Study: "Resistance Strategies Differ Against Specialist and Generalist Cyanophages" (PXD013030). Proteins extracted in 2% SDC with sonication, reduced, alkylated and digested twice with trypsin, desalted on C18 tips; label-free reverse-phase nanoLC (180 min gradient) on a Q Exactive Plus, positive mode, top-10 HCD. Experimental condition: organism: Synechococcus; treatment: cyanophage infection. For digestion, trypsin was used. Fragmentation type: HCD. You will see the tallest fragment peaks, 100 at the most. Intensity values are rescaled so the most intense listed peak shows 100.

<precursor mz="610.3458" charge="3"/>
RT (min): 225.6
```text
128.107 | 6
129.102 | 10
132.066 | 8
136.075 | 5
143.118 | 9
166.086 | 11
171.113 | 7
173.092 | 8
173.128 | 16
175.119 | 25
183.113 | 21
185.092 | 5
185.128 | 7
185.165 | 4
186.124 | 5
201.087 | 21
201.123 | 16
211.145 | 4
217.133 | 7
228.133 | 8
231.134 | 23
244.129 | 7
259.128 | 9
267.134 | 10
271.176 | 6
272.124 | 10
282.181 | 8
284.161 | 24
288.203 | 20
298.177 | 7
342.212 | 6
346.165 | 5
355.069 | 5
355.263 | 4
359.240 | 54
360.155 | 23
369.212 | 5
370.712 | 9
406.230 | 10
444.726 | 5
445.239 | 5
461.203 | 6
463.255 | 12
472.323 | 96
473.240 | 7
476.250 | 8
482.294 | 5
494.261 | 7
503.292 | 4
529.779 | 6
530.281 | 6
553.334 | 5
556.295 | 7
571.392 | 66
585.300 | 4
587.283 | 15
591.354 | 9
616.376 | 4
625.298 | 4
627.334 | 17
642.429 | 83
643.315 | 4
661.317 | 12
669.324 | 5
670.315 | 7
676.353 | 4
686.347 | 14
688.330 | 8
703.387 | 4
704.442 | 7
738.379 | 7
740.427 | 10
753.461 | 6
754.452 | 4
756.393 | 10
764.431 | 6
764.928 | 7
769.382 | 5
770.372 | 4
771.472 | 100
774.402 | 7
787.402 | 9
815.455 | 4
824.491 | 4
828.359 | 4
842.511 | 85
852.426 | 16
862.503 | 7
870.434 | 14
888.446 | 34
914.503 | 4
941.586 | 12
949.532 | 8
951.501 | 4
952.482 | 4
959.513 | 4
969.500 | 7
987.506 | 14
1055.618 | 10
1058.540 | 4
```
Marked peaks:
m/z 175.119: y1
m/z 288.203: y2
m/z 359.240: y3
m/z 472.323: y4
m/z 571.392: y5
m/z 642.429: y6
m/z 771.472: y7
m/z 842.511: y8
m/z 1055.618: y10
m/z 764.431: y14++
m/z 201.123: b2
m/z 661.317: b6
m/z 774.402: b7
m/z 888.446: b8
m/z 987.506: b9
m/z 1058.540: b10
m/z 271.176: y2-NH3
m/z 342.212: y3-NH3
m/z 753.461: y7-H2O
m/z 754.452: y7-NH3
m/z 824.491: y8-H2O
m/z 183.113: b2-H2O
m/z 284.161: b3-H2O
m/z 756.393: b7-H2O
m/z 870.434: b8-H2O
m/z 969.500: b9-H2O
m/z 173.128: a2
m/z 959.513: a9
m/z 143.118: int VA-CO
m/z 171.113: int VA
m/z 173.092: int AE-CO
m/z 185.128: int LA
m/z 201.087: int AE
m/z 228.133: int LN
m/z 272.124: int AEA
m/z 360.155: int PFD
m/z 461.203: int TPFD
m/z 473.240: int PFDL
m/z 587.283: int PFDLN
m/z 686.347: int PFDLNV
m/z 764.928: y14++ isotope
Peptide call: VTTPFDLNVAEAVLALR (confident)
Formula: C83H137N21O25 | Theoretical neutral mass: 1828.0094 Da | Intensity explained: 68% | Precursor neutral mass: 1828.016 Da | Order not shown by the fragments: V1-T2, P4-D6